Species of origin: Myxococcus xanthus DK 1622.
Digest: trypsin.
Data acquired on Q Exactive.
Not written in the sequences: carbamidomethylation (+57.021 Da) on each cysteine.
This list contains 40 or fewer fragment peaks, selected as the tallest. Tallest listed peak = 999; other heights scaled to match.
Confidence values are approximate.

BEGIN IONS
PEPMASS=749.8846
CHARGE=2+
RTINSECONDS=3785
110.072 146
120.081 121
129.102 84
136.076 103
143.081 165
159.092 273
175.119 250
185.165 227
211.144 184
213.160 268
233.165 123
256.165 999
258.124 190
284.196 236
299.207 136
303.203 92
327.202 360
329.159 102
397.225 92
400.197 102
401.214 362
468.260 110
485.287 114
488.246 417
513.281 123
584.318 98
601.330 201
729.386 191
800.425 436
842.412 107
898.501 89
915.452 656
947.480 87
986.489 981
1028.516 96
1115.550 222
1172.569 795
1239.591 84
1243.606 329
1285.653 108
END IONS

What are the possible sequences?
AALAWADAQLSPER, probability 0.99

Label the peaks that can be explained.
143.081 b2, 159.092 imm. W, 175.119 y1, 256.165 b3, 258.124 internal AW, 299.207 a4, 327.202 b4, 329.159 internal AWA, 401.214 y3, 485.287 a5, 488.246 y4, 513.281 b5, 584.318 b6, 601.330 y5, 729.386 y6, 800.425 y7, 915.452 y8, 986.489 y9, 1172.569 y10, 1243.606 y11